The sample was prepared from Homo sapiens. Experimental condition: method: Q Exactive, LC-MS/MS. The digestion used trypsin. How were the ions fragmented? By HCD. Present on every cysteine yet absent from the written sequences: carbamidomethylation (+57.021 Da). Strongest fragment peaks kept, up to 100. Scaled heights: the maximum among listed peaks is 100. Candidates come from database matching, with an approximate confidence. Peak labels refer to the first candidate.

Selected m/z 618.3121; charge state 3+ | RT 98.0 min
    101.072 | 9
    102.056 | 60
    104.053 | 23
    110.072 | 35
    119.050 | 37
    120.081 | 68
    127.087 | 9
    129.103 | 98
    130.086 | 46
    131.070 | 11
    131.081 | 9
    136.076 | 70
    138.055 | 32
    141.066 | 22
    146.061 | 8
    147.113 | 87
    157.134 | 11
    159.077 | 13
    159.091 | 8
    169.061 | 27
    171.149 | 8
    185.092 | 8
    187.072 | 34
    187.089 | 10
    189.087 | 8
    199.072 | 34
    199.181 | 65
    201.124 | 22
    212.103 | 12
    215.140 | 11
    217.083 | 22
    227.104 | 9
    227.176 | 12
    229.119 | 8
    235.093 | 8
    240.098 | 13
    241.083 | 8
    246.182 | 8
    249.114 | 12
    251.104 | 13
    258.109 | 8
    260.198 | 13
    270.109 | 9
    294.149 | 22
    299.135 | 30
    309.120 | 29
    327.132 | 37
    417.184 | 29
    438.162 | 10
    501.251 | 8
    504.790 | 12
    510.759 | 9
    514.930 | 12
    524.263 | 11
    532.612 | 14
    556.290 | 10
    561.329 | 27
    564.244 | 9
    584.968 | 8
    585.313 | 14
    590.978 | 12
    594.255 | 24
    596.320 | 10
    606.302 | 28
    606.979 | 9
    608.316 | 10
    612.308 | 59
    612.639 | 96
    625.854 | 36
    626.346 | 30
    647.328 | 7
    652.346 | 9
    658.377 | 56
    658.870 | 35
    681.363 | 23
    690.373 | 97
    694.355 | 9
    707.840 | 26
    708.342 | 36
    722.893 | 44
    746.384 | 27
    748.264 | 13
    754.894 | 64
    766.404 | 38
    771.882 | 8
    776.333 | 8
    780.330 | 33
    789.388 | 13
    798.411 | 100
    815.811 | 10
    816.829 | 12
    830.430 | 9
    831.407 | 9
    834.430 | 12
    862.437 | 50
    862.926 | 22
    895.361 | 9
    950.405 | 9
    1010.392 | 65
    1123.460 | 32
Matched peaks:
m/z 147.113: y1 +K
m/z 294.149: y2 +M(ox)
m/z 524.263: y4 +MV
m/z 652.346: y5 +K
m/z 504.790: y8²⁺ +RLS
m/z 561.329: y9²⁺ +I
m/z 625.854: y10²⁺ +E
m/z 690.373: y11²⁺ +E
m/z 754.894: y12²⁺ +E
m/z 798.411: y13²⁺ +S
m/z 532.612: y13³⁺
m/z 556.290: y14³⁺ +A
m/z 862.437: y15²⁺ +G
m/z 187.072: b2 +EG
m/z 258.109: b3 +A
m/z 129.103: y1-H2O
m/z 130.086: y1-NH3
m/z 658.377: y11-CH4SO²⁺
m/z 681.363: y11-H2O²⁺
m/z 722.893: y12-CH4SO²⁺
m/z 746.384: y12-NH3²⁺
m/z 169.061: b2-H2O
m/z 240.098: b3-H2O
m/z 327.132: b4-H2O
m/z 771.882: b14-NH3²⁺
m/z 102.056: a1
m/z 159.077: a2
m/z 612.308: p-H2O³⁺
m/z 612.639: p-NH3³⁺
m/z 104.053: imm(M)
Sequence: EGASEEEIRLSKMVM(ox)K 0.90 or EGASEEEIRLSKM(ox)VMK 0.05
Mods: oxidation on M15
Monoisotopic mass: 1851.9070 Da
Intensity explained: 48%
Backbone bonds with an ion: 12 of 15
Species: Homo sapiens
Observed mass: 1851.914 Da
Order taken from the database: R9-S11, M13-V14